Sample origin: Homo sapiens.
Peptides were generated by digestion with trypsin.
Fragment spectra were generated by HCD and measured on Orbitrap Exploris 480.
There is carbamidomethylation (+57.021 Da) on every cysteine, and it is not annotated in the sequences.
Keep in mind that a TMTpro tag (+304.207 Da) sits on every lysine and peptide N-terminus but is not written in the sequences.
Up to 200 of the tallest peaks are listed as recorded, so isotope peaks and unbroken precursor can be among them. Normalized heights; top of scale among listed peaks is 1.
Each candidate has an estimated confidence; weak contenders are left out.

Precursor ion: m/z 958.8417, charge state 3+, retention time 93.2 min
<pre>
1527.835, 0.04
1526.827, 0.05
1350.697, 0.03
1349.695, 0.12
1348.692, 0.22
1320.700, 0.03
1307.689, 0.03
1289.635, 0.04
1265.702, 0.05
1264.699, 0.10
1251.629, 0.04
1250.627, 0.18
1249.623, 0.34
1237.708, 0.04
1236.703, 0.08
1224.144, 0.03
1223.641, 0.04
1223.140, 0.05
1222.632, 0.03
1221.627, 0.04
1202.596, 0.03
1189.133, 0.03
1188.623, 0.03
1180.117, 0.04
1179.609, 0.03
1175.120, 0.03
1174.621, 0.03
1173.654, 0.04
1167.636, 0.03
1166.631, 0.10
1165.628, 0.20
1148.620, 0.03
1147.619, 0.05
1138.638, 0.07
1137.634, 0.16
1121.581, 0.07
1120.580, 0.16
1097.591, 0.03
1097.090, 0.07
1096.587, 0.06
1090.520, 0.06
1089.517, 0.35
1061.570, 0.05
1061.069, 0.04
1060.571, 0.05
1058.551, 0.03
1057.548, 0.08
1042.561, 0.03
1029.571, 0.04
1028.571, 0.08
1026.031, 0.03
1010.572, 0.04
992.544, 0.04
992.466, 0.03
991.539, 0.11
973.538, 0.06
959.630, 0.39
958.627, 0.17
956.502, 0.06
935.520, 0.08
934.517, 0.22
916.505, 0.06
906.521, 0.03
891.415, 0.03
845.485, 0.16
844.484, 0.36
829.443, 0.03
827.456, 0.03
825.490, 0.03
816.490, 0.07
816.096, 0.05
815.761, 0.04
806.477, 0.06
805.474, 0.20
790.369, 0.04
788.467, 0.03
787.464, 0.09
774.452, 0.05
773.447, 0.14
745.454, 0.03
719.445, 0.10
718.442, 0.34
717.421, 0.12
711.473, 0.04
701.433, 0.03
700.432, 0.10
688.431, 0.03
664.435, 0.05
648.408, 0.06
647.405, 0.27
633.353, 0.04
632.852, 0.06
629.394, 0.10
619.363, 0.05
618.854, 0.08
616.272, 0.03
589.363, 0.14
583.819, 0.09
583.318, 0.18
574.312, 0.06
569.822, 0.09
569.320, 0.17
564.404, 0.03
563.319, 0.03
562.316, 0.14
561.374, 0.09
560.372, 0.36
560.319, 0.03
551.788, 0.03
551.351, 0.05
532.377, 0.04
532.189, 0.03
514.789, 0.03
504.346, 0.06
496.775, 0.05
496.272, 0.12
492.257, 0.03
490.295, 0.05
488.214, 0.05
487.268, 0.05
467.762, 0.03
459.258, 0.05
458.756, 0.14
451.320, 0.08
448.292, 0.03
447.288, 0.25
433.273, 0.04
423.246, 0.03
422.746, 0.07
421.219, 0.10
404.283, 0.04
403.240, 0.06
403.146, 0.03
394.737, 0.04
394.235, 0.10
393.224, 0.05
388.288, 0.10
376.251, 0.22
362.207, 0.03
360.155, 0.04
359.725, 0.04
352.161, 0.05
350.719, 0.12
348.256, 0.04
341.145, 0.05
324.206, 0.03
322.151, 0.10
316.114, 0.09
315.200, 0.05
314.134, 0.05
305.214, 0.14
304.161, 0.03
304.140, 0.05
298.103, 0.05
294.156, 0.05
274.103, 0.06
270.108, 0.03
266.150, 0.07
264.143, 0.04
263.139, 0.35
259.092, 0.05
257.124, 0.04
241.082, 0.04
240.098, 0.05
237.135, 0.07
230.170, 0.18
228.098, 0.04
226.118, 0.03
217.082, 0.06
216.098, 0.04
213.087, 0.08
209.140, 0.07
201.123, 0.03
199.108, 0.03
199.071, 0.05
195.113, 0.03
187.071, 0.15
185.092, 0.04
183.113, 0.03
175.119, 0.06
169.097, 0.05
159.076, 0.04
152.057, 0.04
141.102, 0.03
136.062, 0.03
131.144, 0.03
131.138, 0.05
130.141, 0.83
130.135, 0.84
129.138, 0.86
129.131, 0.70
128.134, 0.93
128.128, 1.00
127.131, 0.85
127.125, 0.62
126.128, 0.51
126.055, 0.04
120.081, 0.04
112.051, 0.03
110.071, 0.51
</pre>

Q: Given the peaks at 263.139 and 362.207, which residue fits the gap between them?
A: Difference 99.068, in line with valine (V) (residue mass 99.068).

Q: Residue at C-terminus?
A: It is phenylalanine (F).

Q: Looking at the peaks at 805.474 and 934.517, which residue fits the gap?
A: A difference of 129.043 is observed; it matches glutamate (E), residue mass 129.043.

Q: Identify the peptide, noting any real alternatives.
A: AALSASEGEEVPQDKAPSHVPF, firm

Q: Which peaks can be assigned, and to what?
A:
mz,ion
263.139,y2
362.207,y3
1526.827,y11
376.251,b1
447.288,b2
560.372,b3
647.405,b4
718.442,b5
805.474,b6
934.517,b7
991.539,b8
1120.580,b9
1249.623,b10
1348.692,b11
1096.587,b16 2+
1188.623,b18 2+
629.394,b4-H2O
700.432,b5-H2O
787.464,b6-H2O
916.505,b7-H2O
348.256,a1
532.377,a3
906.521,a7
1221.627,a10
1320.700,a11
274.103,SEG internal
298.103,EGE-H2O internal
304.140,PSH-H2O internal
316.114,EGE internal
322.151,PSH internal
341.145,PQD internal
403.146,SEGE internal
421.219,PSHV internal
688.431,KAPS internal
773.447,PQDK internal
844.484,PQDKA internal
110.071,H immonium
120.081,F immonium
305.214,tag ion
126.128,reporter
127.125,reporter
127.131,reporter
128.128,reporter
128.134,reporter
129.131,reporter
129.138,reporter
130.135,reporter
130.141,reporter
131.138,reporter
131.144,reporter
264.143,y2 M+1
448.292,b2 M+1
561.374,b3 M+1
648.408,b4 M+1
701.433,b5-H2O M+1
719.445,b5 M+1
774.452,PQDK internal M+1
788.467,b6-H2O M+1
806.477,b6 M+1
845.485,PQDKA internal M+1
935.520,b7 M+1
992.544,b8 M+1
1097.090,b16 2+ M+1
1097.591,b16 2+ M+2
1121.581,b9 M+1
1189.133,b18 2+ M+1
1222.632,a10 M+1
1250.627,b10 M+1
1251.629,b10 M+2
1349.695,b11 M+1
1350.697,b11 M+2
1527.835,y11 M+1

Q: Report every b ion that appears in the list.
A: b1, b2, b3, b4, b5, b6, b7, b8, b9, b10, b11, b16 and b18.

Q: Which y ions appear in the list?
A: y2, y3 and y11.